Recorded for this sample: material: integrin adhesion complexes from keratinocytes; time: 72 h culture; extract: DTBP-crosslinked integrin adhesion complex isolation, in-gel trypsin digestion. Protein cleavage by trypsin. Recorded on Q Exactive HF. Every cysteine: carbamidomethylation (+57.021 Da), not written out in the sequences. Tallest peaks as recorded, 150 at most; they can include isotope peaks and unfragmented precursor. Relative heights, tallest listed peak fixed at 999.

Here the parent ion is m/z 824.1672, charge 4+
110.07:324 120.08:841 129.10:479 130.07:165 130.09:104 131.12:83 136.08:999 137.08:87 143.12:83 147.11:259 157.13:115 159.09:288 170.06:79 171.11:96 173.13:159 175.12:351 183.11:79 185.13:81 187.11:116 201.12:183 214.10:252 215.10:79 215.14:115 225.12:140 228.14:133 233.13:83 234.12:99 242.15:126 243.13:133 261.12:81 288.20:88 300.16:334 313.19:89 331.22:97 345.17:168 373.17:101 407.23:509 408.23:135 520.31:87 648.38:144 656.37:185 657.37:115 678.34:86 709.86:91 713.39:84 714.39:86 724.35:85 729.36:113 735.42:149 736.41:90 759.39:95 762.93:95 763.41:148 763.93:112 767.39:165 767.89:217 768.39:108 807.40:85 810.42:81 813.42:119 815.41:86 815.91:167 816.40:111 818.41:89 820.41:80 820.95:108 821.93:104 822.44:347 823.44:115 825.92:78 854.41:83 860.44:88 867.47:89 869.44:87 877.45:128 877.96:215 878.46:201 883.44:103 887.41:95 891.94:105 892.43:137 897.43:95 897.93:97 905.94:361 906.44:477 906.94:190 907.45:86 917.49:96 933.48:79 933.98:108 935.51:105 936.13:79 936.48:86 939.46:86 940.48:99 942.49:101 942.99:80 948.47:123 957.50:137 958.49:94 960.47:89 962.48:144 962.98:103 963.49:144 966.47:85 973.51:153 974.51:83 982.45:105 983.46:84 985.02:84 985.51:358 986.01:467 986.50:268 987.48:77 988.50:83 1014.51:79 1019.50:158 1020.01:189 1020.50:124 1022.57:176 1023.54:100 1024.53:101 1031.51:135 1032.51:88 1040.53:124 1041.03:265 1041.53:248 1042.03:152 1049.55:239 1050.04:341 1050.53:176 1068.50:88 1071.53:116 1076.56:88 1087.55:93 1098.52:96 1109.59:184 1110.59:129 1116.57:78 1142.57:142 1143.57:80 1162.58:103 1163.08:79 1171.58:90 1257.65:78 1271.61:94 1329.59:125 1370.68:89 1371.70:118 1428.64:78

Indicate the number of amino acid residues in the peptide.
Length: 30 residues.

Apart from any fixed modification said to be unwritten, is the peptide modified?
No.

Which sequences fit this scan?
LGEKDLPHSVIDNDNYLNFSSLSSGALPYK
How sure: 99%

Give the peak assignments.
110.07 (imm(H)); 120.08 (imm(F)); 129.10 (y1-H2O+); 130.09 (y1-NH3+); 136.08 (imm(Y)); 137.08 (imm(Y) isotope); 143.12 (a2+); 147.11 (y1+); 171.11 (b2+); 242.15 (internal GAL); 300.16 (b3+); 407.23 (y3+); 408.23 (y3+ isotope); 520.31 (y4+); 648.38 (y6+); 656.37 (b6+); 709.86 (b13++); 767.39 (b14++); 767.89 (b14++ isotope); 768.39 (b14++ 2nd isotope); 815.41 (b15-H2O++); 815.91 (b15-H2O++ isotope); 822.44 (y8+); 823.44 (y8+ isotope); 897.43 (b16-NH3++); 897.93 (b16-NH3++ isotope); 905.94 (b16++); 906.44 (b16++ isotope); 906.94 (b16++ 2nd isotope); 907.45 (b16++ 3rd isotope); 960.47 (b9-NH3+); 962.48 (b17++); 962.98 (b17++ isotope); 1019.50 (b18++); 1020.01 (b18++ isotope); 1020.50 (b18++ 2nd isotope); 1022.57 (y10+); 1109.59 (y11+); 1110.59 (y11+ isotope); 1271.61 (b23-NH3++)

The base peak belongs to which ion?
The peak at m/z 136.08 belongs to imm(Y), i.e. the immonium ion of tyrosine.

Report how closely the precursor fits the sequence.
Error +4.4 ppm vs. calculated m/z 824.1636.